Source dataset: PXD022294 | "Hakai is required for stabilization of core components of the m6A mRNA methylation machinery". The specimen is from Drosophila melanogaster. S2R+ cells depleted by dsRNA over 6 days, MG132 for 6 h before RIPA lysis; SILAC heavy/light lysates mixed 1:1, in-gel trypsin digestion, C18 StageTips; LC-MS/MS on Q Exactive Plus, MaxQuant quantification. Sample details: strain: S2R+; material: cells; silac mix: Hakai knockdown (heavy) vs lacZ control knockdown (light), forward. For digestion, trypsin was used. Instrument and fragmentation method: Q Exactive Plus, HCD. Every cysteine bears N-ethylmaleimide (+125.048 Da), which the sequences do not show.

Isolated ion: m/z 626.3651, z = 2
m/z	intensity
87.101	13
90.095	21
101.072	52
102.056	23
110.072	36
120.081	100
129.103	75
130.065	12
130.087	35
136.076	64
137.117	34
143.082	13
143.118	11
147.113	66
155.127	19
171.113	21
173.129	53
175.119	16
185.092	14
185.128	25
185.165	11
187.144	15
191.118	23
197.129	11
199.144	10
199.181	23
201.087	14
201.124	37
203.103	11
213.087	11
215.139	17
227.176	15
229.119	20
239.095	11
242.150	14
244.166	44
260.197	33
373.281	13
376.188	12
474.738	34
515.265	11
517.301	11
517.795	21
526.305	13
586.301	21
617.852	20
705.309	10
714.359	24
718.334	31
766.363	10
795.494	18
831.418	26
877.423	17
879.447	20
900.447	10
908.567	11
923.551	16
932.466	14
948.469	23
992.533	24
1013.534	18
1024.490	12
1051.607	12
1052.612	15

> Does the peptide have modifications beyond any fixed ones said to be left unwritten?
No, none to report.

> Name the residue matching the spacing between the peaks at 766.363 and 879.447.
They sit 113.084 apart, and that matches leucine or isoleucine (L/I) (residue mass 113.084).

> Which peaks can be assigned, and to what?
101.07 = Q immonium; 110.07 = H immonium; 129.10 = y1-H2O; 130.09 = y1-NH3; 147.11 = y1; 173.13 = a2; 201.12 = b2; 260.20 = y2; 373.28 = y3; 517.80 = y8-NH3(2+); 526.31 = y8(2+); 617.85 = precursor-NH3(2+); 766.36 = b6; 879.45 = b7; 923.55 = y7; 992.53 = b8; 1051.61 = y8; 1052.61 = y8 iso1

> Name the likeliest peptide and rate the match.
SLQNHWLLLK
ID confidence: near certain, 99%

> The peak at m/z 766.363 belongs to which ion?
The ion b6 accounts for m/z 766.363: the first 6 residues (SLQNHW), charge 1+.

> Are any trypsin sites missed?
No missed cleavages.